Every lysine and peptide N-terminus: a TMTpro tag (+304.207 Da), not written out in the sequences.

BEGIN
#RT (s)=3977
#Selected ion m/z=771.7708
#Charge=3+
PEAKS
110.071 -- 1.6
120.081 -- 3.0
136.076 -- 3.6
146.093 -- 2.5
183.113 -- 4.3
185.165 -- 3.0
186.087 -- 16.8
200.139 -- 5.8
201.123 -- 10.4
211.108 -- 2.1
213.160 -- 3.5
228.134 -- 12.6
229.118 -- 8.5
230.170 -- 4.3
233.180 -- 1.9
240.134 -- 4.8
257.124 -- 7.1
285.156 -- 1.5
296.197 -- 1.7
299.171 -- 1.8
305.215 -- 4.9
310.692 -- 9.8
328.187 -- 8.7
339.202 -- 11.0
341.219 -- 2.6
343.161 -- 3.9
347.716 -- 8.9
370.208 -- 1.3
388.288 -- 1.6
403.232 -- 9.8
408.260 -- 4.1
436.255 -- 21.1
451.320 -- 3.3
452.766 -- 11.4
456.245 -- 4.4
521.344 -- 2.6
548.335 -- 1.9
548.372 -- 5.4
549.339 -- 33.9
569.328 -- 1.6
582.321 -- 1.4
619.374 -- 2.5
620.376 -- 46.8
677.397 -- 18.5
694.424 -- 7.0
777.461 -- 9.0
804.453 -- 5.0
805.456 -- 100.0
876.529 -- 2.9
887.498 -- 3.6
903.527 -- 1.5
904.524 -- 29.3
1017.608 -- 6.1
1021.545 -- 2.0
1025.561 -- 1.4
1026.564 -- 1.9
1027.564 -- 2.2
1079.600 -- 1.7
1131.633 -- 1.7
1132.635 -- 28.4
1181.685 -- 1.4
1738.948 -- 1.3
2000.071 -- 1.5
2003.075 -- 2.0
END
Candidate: MIAGQVLDINLAAEPK with a sodium ion in place of a proton (+21.982 Da); the site is not settled, probability 90%
Species: Homo sapiens
Observed mass: 2312.291 Da
Interpreted peaks: 451.320 -> y1, 548.372 -> y2, 1181.685 -> y8, 436.255 -> b1, 549.339 -> b2, 620.376 -> b3, 677.397 -> b4, 805.456 -> b5, 904.524 -> b6, 1017.608 -> b7, 1132.635 -> b8, 887.498 -> b6-17, 408.260 -> a1, 521.344 -> a2, 777.461 -> a5, 876.529 -> a6, 185.165 -> internal VL-28, 186.087 -> internal GQ, 200.139 -> internal QV-28, 201.123 -> internal LD-28, 213.160 -> internal VL, 228.134 -> internal QV, 229.118 -> internal LD, 257.124 -> internal AGQ, 285.156 -> internal GQV, 299.171 -> internal NLA, 328.187 -> internal VLD, 341.219 -> internal QVL, 343.161 -> internal DIN, 370.208 -> internal IAGQ, 456.245 -> internal QVLD, 305.215 -> tag ion

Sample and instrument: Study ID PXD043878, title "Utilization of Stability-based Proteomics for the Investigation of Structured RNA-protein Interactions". The biological source of the sample is Homo sapiens. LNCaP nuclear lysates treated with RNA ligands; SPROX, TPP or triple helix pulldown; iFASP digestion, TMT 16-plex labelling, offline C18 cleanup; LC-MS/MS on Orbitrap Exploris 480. The sample: strain: LNCaP; material: nuclear lysate. Cleavage enzyme: trypsin. Fragmentation was carried out by HCD, with Orbitrap Exploris 480 as the instrument.